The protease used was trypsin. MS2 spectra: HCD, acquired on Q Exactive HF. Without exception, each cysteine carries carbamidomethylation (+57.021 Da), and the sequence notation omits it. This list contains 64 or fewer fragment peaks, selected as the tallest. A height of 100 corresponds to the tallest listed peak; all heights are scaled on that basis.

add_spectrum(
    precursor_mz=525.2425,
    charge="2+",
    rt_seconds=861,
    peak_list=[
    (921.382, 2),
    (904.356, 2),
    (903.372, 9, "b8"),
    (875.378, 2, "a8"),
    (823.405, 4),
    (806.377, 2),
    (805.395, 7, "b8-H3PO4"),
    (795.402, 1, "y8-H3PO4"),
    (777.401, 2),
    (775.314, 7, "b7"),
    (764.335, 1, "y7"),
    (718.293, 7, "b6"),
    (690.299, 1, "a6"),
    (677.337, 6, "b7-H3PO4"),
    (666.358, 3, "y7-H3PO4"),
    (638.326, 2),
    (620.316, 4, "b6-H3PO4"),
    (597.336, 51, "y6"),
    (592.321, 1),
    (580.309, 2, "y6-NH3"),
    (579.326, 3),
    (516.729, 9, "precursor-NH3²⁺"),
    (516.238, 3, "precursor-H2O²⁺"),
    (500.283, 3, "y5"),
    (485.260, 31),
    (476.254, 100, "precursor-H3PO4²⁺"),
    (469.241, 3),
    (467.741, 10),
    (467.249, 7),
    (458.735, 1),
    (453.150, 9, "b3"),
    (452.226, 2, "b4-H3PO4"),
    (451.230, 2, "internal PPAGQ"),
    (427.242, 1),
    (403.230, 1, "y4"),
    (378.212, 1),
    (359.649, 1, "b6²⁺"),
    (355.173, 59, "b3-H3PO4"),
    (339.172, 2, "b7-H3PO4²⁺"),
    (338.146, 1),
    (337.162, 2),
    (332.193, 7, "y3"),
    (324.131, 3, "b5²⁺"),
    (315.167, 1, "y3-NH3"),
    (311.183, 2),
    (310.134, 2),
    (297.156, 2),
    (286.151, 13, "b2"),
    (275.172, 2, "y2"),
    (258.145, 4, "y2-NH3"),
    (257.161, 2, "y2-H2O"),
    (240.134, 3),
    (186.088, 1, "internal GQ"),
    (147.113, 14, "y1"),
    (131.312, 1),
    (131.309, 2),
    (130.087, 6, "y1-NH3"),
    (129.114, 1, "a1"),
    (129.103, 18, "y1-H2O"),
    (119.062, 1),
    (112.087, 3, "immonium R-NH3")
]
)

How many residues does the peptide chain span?
It contains 9 residues.

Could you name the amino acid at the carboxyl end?
The residue is lysine (K).

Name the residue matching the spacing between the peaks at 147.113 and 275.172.
The distance between the peaks is 128.059, which fits the residue mass of glutamine (Q), 128.059.

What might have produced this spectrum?
RES[Phospho]PPAGQK [near certain]